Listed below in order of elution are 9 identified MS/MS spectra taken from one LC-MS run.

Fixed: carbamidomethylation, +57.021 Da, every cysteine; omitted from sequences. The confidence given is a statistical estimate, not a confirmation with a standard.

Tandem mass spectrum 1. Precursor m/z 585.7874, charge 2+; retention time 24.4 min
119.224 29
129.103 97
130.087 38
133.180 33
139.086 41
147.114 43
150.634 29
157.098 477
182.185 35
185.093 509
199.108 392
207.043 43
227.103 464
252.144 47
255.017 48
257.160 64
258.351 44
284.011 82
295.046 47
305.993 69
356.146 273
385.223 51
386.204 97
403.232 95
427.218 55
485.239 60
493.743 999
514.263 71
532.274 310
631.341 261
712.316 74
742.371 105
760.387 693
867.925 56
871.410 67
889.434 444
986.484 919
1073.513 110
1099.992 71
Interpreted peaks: 129.103 y1-H2O, 130.087 y1-NH3, 147.114 y1, 157.098 a2, 185.093 b2, 199.108 internal PE-CO, 227.103 internal PE, 257.160 y2-H2O, 356.146 internal PEE, 385.223 y3-H2O, 386.204 y3-NH3, 403.232 y3, 485.239 y8-NH3++, 493.743 y8++, 514.263 y4-H2O, 532.274 y4, 631.341 y5, 712.316 internal PEEVEQ, 742.371 y6-H2O, 760.387 y6, 871.410 y7-H2O, 889.434 y7, 986.484 y8, 1073.513 y9
Best match: PSPEEVEQQK
Probability: 0.99

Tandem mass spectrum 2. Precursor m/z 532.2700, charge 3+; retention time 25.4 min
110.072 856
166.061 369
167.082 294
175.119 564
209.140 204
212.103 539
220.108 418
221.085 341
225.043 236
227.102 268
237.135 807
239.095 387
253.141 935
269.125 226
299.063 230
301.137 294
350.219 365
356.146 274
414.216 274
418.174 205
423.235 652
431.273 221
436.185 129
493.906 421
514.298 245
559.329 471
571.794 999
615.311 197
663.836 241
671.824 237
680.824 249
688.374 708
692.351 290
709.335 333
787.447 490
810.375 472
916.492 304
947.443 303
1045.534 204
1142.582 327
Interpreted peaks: 175.119 y1, 212.103 b2, 269.125 b3, 356.146 internal PEE, 431.273 y3, 436.185 b5-NH3, 559.329 y4, 571.794 y9++, 615.311 y10++, 663.836 y11++, 688.374 y5, 692.351 y12++, 787.447 y6, 916.492 y7, 1045.534 y8, 1142.582 y9
Best match: PNGPSPEEVEQQKR
Probability: 0.90

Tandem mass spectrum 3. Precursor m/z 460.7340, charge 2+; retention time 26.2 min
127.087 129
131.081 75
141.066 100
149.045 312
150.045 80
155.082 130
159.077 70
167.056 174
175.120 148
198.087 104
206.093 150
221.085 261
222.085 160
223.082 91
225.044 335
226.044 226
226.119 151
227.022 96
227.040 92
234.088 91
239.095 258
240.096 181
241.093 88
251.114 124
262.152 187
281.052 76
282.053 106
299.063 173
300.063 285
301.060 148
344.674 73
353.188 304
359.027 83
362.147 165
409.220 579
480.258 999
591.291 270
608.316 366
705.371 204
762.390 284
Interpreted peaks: 127.087 internal GP-CO, 131.081 a2, 141.066 b2-H2O, 155.082 internal GP, 159.077 b2, 175.120 y1, 198.087 b3-H2O, 226.119 internal PQ, 262.152 y2, 344.674 y6-NH3++, 353.188 y6++, 409.220 y3, 480.258 y4, 591.291 y5-NH3, 608.316 y5, 705.371 y6, 762.390 y7
Best match: GTGPQAFSR
Probability: 0.99

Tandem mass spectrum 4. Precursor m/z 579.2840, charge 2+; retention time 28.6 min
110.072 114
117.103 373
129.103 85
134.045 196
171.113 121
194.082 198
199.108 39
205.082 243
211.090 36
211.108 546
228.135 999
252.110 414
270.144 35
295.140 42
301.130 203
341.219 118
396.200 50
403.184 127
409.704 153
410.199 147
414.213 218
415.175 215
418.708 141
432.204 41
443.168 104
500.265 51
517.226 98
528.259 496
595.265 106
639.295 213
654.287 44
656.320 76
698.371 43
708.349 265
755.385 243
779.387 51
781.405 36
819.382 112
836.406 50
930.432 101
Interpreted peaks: 110.072 immonium H, 134.045 y1, 171.113 internal PT-CO, 199.108 internal PT, 205.082 y2, 211.108 b2-NH3, 228.135 b2, 252.110 internal HN, 270.144 internal PTA, 301.130 internal YH, 341.219 b3, 403.184 y4, 414.213 internal IYH, 415.175 internal YHN, 517.226 y5, 528.259 internal IYHN, 654.287 y6, 755.385 b6, 930.432 y8
Best match: VQIYHNPTAN[Deamidated]
Probability: 0.99

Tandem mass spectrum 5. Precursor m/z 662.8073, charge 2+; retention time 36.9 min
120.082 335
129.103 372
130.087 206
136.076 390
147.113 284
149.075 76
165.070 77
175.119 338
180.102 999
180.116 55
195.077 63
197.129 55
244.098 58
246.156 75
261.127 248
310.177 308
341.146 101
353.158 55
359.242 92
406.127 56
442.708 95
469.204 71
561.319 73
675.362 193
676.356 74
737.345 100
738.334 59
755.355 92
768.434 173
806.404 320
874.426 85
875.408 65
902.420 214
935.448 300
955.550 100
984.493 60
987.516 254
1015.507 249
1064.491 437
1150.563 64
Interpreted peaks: 175.119 y1, 197.129 b2-CH4SO, 246.156 y2, 261.127 b2, 359.242 y3, 406.127 internal M[Oxidation]EE, 561.319 y5, 675.362 y6, 806.404 y7, 935.448 y8, 1064.491 y9
Best match: LM[Oxidation]EEMNAMLAR
Probability: 0.99

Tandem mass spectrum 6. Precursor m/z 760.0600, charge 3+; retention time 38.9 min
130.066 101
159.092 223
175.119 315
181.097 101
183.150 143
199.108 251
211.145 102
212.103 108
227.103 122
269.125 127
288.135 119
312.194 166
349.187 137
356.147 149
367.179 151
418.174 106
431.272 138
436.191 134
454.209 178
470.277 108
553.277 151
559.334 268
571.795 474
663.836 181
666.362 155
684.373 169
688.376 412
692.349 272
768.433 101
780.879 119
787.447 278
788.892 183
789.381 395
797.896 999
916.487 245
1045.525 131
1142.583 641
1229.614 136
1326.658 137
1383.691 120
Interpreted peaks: 159.092 immonium W, 175.119 y1, 181.097 internal PT-H2O, 183.150 a2, 199.108 internal PT, 211.145 b2, 212.103 internal PN, 227.103 internal PE, 269.125 internal PNG, 288.135 internal TW, 312.194 b3, 356.147 internal PEE, 431.272 y3, 559.334 y4, 571.795 y9++, 663.836 y11++, 666.362 b6-H2O, 684.373 b6, 688.376 y5, 692.349 y12++, 787.447 y6, 788.892 y14-H2O++, 789.381 y14-NH3++, 797.896 y14++, 916.487 y7, 1045.525 y8, 1142.583 y9, 1229.614 y10, 1326.658 y11, 1383.691 y12
Best match: LPTWSVPNGPSPEEVEQQKR
Probability: 0.90

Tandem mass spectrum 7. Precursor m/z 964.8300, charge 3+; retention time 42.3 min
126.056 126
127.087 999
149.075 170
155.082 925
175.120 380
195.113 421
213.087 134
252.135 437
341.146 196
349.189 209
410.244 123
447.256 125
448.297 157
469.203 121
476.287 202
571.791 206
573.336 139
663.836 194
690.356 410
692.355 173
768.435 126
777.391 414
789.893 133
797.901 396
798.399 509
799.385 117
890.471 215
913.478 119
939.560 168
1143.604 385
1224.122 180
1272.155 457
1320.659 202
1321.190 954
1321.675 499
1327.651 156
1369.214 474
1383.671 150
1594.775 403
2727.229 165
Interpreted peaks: 127.087 a2, 155.082 b2, 175.120 y1, 195.113 internal PP, 252.135 b3, 349.189 b4, 476.287 internal PPPAL, 571.791 y9++, 663.836 y11++, 692.355 y12++, 797.901 y14++, 798.399 y14++ isotope, 1272.155 y23++, 1320.659 y24++, 1369.214 y25++, 1383.671 y12, 1594.775 y14
Best match: GPPPPPALPTWSVPNGPSPEEVEQQKR via the M+1 peak
Probability: 0.90

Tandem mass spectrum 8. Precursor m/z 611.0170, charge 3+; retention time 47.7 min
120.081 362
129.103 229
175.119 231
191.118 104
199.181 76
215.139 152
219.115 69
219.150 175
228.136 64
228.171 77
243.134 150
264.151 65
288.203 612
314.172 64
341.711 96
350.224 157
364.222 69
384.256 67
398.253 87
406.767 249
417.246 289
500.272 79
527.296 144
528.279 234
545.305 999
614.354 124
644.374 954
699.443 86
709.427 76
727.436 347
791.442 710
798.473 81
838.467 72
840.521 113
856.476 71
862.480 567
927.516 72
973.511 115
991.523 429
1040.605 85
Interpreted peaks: 120.081 immonium F, 175.119 y1, 191.118 internal AF-CO, 215.139 internal EI-CO, 219.115 internal AF, 228.136 internal VQ, 228.171 b2, 243.134 internal EI, 264.151 y4-H2O++, 288.203 y2, 314.172 internal IEA, 364.222 b6++, 417.246 y3, 500.272 internal KEEI, 527.296 y4-H2O, 528.279 y4-NH3, 545.305 y4, 614.354 b5, 644.374 y5, 699.443 a6, 709.427 b6-H2O, 727.436 b6, 791.442 y6, 840.521 b7, 862.480 y7, 973.511 y8-H2O, 991.523 y8, 1040.605 b9
Best match: KVKEEIIEAFVQELR
Probability: 0.99

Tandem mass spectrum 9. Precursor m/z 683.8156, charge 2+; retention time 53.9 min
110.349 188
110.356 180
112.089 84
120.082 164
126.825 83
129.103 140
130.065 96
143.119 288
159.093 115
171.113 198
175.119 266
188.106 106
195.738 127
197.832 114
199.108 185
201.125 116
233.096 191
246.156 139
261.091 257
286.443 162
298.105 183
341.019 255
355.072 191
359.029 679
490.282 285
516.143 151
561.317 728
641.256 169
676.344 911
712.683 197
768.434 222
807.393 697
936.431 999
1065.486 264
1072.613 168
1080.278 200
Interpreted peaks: 112.089 immonium R-NH3, 143.119 a2, 171.113 b2, 175.119 y1, 233.096 internal ME-CO, 246.156 y2, 261.091 internal ME, 490.282 y4, 561.317 y5, 676.344 y6, 807.393 y7, 936.431 y8, 1065.486 y9
Best match: GLMEEMN[Deamidated]AMLAR
Probability: 0.99

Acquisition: Sample origin: Homo sapiens. Precursor fragmentation: HCD.